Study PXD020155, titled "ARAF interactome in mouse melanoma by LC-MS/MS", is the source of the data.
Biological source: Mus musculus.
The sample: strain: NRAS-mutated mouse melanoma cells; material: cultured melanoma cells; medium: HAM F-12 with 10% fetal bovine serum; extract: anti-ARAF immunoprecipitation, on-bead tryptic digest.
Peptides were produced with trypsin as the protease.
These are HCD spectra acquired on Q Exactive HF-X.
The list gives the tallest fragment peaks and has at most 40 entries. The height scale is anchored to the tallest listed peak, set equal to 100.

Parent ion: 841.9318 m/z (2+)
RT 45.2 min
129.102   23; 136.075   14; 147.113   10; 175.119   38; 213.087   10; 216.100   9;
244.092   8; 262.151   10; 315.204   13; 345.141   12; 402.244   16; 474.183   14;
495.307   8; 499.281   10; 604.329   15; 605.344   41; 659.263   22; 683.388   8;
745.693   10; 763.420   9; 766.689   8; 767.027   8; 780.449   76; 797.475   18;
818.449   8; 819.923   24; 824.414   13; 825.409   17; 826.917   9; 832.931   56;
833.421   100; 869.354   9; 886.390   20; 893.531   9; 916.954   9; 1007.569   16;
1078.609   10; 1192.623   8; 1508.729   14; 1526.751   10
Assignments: 175.119 [y(1)], 402.244 [y(3)], 797.475 [y(7)], 605.344 [y(11)++], 345.141 [b(3)], 474.183 [b(4)], 659.263 [b(6)], 886.390 [b(8)], 780.449 [y(7)-NH3], 893.531 [y(8)-NH3], 1007.569 [y(9)-NH3], 1078.609 [y(10)-NH3], 213.087 [b(2)-H2O], 832.931 [precursor-H2O++], 833.421 [precursor-NH3++], 216.100 [int. TN], 244.092 [int. NE]
Proposed peptide: [+42.0106]-STNENANLPAARLNR
Assignment confidence: 0.90
Alternatives: none close
Theoretical neutral mass: 1681.8496 Da
Precursor mass error: -0.3 ppm
Intensity explained: 64%
Bond coverage: 6 of 14
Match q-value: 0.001
From protein: Importin subunit alpha-1 (Kpna2, P52293)
Protein positions: 2-16
Species: Mus musculus
Neutral mass: 1681.849 Da
Residues whose order the peaks leave open: S1-N3, N5-A6, N7-L8, P9-R12, L13-N14